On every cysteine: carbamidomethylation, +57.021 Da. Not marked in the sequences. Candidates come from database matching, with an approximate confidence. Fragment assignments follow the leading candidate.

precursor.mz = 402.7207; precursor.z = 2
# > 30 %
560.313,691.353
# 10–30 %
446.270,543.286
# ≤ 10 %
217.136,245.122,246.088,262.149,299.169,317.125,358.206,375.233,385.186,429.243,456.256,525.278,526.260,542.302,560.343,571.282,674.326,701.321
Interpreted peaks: 217.14 = a(2), 245.12 = y(2)-NH3, 246.09 = internal MN, 262.15 = y(2), 299.17 = internal NAI, 317.13 = internal MNA, 358.21 = y(3)-NH3, 375.23 = y(3), 429.24 = y(4)-NH3, 446.27 = y(4), 525.28 = b(5)-H2O, 542.30 = y(5)-H2O, 560.31 = y(5), 674.33 = y(6)-NH3, 691.35 = y(6)
Matches:
1. LMNAISR - secure, 99%
Modifications: none | Molecular formula: C33H61N11O10S | Theoretical neutral mass: 803.4324 Da | Mass error: -6.8 ppm | Intensity explained: 88% | Protein's organism: Caulobacter vibrioides

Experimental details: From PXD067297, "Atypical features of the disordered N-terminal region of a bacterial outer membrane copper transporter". The sample was prepared from Caulobacter vibrioides NA1000. Conditions of this sample: strain: NA1000; medium: PYE. Digestion: trypsin. Acquired on timsTOF Pro.